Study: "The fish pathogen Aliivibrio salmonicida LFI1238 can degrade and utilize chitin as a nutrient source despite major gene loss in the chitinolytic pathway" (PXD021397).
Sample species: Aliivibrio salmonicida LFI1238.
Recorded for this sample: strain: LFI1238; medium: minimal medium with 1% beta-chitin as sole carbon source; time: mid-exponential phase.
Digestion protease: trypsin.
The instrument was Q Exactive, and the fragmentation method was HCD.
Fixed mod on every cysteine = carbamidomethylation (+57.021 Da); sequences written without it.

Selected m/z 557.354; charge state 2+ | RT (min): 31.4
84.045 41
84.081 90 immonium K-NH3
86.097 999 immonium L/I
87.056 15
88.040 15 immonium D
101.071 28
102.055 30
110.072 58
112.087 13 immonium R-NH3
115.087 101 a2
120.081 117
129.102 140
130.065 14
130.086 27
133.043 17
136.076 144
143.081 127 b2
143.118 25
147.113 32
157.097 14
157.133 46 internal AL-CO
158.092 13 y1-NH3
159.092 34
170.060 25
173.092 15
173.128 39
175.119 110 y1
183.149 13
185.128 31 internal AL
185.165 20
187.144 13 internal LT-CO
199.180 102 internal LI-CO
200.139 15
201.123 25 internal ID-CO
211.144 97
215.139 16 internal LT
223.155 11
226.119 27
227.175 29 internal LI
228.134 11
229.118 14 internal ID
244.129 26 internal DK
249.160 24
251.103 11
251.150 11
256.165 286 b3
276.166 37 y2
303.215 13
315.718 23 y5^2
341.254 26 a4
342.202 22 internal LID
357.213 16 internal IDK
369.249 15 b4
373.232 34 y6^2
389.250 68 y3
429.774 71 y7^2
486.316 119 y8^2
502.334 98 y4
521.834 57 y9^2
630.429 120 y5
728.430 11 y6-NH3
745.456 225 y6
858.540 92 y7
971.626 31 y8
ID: AALIDKLLTR (confidence 0.99)
Calculated monoisotopic mass: 1112.6917 Da; Matched intensity: 74%; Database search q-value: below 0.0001; Protein match: ATP phosphoribosyltransferase (hisG, B6EJ87); Order not fixed by the main ion series: none